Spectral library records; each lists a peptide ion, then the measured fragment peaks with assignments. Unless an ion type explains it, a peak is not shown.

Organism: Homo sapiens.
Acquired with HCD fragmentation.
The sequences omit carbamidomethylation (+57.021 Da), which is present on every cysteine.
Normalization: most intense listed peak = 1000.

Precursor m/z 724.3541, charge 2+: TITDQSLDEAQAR
175.119|156 [y1]
187.144|1000 [a2]
215.139|127 [b2]
217.082|95 [internal-TD]
246.159|69 [y2]
445.251|160 [y4]
574.299|305 [y5]
689.322|409 [y6]
802.407|178 [y7]
889.435|500 [y8]
1017.489|88 [y9]
1233.576|155 [y11]
Reliability: 0.99

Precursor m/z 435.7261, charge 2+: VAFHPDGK
110.072|209 [imm(H)]
120.081|319 [imm(F)]
129.102|302 [y1-H2O]
130.086|84 [y1-NH3]
143.118|403 [a2]
147.113|73 [y1]
171.113|345 [b2]
186.124|162 [y2-H2O]
187.108|87 [y2-NH3]
204.134|1000 [y2]
213.087|37 [internal-PD]
235.120|82 [internal-HP]
257.140|88 [internal-FH-CO]
270.109|34 [internal-PDG]
285.135|290 [internal-FH]
318.181|15 [b3]
319.159|60 [y3]
350.147|72 [internal-HPD]
350.674|16 [y6++]
356.172|112 [internal-AFH]
386.193|16 [y7++]
398.204|152 [y4-H2O]
416.214|834 [y4]
427.246|202 [a4]
455.240|283 [b4]
497.214|99 [internal-FHPD]
535.265|159 [y5-H2O]
553.273|242 [y5]
667.320|400 [b6]
682.331|51 [y6-H2O]
700.341|398 [y6]
753.373|46 [y7-H2O]
771.380|253 [y7]
Reliability: 0.99

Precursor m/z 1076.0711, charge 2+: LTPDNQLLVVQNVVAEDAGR
175.119|70 [y1]
187.144|48 [a2]
213.087|62 [internal-PD]
232.139|52 [y2]
243.108|47 [internal-NQ]
303.177|253 [y3]
327.129|191 [internal-PDN]
418.203|147 [y4]
455.187|339 [internal-PDNQ]
547.245|123 [y5]
568.272|279 [internal-PDNQL]
618.282|402 [y6]
651.309|73 [b6-H2O]
652.294|144 [b6-NH3]
669.317|97 [b6]
681.356|310 [internal-PDNQLL]
717.350|246 [y7]
764.393|147 [b7-H2O]
782.408|115 [b7]
816.417|100 [y8]
877.469|54 [b8-H2O]
878.466|79 [b8-NH3]
895.492|71 [b8]
930.462|272 [y9]
960.498|111 [y18-NH3++]
969.003|264 [y18++]
969.507|346 [y18++ isotope]
994.547|70 [b9]
1040.510|48 [y10-H2O]
1041.497|133 [y10-NH3]
1058.521|582 [y10]
1067.552|47 [precursor-NH3++]
1157.589|1000 [y11]
1221.680|27 [b11]
1256.657|649 [y12]
1369.744|535 [y13]
1482.826|182 [y14]
1610.881|27 [y15]
1611.883|44 [y15 isotope]
Reliability: 0.99